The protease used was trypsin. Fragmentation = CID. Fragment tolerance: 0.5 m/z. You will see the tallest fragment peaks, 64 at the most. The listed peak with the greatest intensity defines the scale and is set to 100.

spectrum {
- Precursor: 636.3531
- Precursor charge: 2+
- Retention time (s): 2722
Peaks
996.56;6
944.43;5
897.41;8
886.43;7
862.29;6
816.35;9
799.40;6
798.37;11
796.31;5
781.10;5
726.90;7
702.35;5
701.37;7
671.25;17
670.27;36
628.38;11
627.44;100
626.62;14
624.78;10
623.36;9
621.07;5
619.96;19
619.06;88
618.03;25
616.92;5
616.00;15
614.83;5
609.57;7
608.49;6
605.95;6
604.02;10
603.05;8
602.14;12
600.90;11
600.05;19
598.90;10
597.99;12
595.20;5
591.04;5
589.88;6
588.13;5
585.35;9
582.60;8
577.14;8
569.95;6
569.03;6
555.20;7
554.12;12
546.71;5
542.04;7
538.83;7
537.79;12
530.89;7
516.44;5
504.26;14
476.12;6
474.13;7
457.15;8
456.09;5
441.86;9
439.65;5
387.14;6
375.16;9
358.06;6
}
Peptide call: QFVVQPPTVEK - confident
PTMs: none | Elemental formula: C59H94N14O17 | Calculated monoisotopic mass: 1270.6921 Da | Precursor error: -0.4 ppm | Bond coverage: 3 of 10 | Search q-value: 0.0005 | Order not fixed by the main ion series: Q1-V4, T8-K11
Ion assignments: 375.16: b3 or y3, 457.15: b4-17, 474.13: b4, 476.12: y4, 602.14: b5, 627.44: prec-18(2+), 670.27: y6, 671.25: y6 13C, 796.31: b7, 798.37: y7, 799.40: y7 13C, 897.41: y8 or b8